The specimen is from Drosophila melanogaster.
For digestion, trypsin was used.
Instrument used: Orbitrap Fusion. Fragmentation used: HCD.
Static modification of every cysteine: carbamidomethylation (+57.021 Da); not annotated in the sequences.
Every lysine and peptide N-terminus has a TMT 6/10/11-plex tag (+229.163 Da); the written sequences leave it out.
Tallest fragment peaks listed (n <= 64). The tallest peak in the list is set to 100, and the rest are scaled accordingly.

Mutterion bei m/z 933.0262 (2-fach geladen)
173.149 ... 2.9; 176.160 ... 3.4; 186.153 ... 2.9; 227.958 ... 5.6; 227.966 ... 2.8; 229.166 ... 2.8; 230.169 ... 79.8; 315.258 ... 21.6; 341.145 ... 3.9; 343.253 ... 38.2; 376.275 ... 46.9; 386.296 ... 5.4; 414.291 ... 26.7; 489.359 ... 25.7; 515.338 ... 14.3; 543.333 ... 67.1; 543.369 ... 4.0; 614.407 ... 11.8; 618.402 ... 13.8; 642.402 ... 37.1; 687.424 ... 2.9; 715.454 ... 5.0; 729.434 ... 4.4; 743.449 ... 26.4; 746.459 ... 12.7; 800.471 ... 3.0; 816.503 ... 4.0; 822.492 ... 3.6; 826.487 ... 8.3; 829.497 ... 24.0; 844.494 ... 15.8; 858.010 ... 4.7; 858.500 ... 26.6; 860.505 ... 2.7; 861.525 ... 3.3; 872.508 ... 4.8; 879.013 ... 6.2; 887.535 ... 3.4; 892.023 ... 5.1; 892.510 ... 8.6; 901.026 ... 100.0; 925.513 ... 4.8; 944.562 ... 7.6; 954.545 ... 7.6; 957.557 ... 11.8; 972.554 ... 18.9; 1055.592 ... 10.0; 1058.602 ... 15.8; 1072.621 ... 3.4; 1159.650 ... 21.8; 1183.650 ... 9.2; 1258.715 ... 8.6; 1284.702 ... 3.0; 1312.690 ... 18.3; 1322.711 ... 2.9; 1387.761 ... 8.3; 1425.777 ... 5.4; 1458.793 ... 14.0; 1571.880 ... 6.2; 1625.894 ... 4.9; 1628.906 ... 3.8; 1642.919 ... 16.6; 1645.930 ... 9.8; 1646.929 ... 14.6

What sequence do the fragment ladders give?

The precursor appears at m/z 933.0262 with charge 2+; its neutral mass is 1864.038 Da.

The y ions, taken from the C-terminus, build up from water plus a proton (19.018):
y1 376.275: +357.257 = K(+229.16)
y2 489.359: +113.084 = L/I
y3 618.402: +129.043 = E
y4 746.459: +128.057 = Q
y ion 1322.711: +576.252 = residues not identified by this step
Remaining mass between the last y ion and MH+: 542.33 = residues not identified by this step

Beginning at a proton (1.007), read the b ions from the N-terminus:
b1 343.253: +342.246 = L/I with the terminal +229.16
b2 414.291: +71.038 = A
b3 543.333: +129.042 = E
b4 642.402: +99.069 = V
b5 743.449: +101.047 = T
b6 844.494: +101.045 = T
b7 972.554: +128.060 = Q

The complement of y 746.459 lies 147.04 from b 972.554: M(+15.99)

The matching peptide is LAEVTTQM(+15.99)QEIK; 1864.038 Da is its calculated mass. Note that the steps do not separate L from I.

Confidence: near certain, 99%
Peak assignments: whole tag 230.169; a1 315.258; b1 343.253; y1 376.275; a2 386.296; b2 414.291; y2 489.359; a3 515.338; b3 543.333; a4 614.407; y3 618.402; b4 642.402; a5 715.454; y4-NH3 729.434; b5 743.449; y4 746.459; a6 816.503; b6-H2O 826.487; y5-CH4SO 829.497; b6 844.494; prec-CH4SO++ 901.026; a7 944.562; b7-H2O 954.545; y6-CH4SO 957.557; b7 972.554; b8-CH4SO 1055.592; y7-CH4SO 1058.602; y8-CH4SO 1159.650; b9-CH4SO 1183.650; y9-CH4SO 1258.715; b10-CH4SO 1312.690; y9 1322.711; y10-CH4SO 1387.761; b11-CH4SO 1425.777; y11-CH4SO 1458.793